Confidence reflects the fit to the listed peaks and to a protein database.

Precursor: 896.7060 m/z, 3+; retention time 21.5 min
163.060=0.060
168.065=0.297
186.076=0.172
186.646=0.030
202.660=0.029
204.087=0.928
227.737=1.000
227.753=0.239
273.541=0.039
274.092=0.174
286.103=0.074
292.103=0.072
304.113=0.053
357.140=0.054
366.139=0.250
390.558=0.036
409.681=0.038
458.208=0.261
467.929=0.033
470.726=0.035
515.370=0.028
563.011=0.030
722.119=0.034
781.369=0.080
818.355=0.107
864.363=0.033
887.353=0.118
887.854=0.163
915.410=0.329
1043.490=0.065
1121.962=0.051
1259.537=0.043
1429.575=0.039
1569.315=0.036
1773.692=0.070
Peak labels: 286.103 is b3-H2O, 304.113 is b3, 357.140 is b4-H2O, 409.681 is y7 2+, 458.208 is y8 2+, 818.355 is y7, 887.353 is b18 2+, 887.854 is b18 2+ isotope, 915.410 is y8, 1121.962 is y21 2+, 1259.537 is y11, 1429.575 is b15, 1773.692 is b18
ID: SDTAAGGEC(+57.02)AGHDSLSQEPPGC(+57.02)SNQR, low, 60%
Observed mass: 2687.096 Da

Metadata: Enzymatic digestion was performed using trypsin. The data were collected using HCD fragmentation.